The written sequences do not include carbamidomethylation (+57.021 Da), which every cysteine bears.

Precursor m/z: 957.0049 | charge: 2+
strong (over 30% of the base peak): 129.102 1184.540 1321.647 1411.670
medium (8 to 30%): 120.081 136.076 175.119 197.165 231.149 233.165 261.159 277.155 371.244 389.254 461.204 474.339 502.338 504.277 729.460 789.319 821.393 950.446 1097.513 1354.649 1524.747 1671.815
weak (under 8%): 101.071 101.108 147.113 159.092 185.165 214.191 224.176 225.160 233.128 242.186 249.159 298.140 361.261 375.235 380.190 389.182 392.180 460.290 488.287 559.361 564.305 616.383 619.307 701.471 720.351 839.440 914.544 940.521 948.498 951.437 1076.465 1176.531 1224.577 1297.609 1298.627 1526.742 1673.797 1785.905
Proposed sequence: KLFIGGLSFETTDESLR
Confidence in the match: 99%
Theoretical neutral mass: 1911.9942 Da
Precursor error: +0.6 ppm
Matched intensity: 65%
Backbone bonds with an ion: 14 of 16
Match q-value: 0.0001
Measured neutral mass: 1911.995 Da
Order not fixed by the main ion series: K1-L2, S15-L16
Labelled peaks: a(1) = 101.108; Imm-F = 120.081; y(1) = 175.119; a(2) = 214.191; b(2)-H2O = 224.176; b(2)-NH3 = 225.160; internal LF-CO = 233.165; b(2) = 242.186; internal LF = 261.159; a(3) = 361.261; b(3)-H2O = 371.244; y(3) = 375.235; b(3) = 389.254; b(4) = 502.338; y(4) = 504.277; b(5) = 559.361; b(6) = 616.383; y(5) = 619.307; a(7) = 701.471; y(6) = 720.351; b(7) = 729.460; y(7) = 821.393; p-NH3^2 = 948.498; y(8) = 950.446; y(9) = 1097.513; y(10) = 1184.540; y(11) = 1297.609; y(12) = 1354.649; y(13) = 1411.670; y(14) = 1524.747; y(15) = 1671.815

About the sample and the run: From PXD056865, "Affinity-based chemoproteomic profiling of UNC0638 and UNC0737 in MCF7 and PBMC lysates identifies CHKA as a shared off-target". In terms of species, the sample is from Homo sapiens. Sample conditions: strain: MCF7; material: whole cell lysate; extract: affinity pull-down on immobilised UNC0965 (biotinylated UNC0638). Enzyme used for proteolysis: trypsin. The instrument in this experiment was Q Exactive. Charge deconvolution was applied to those fragments whose charge was readable.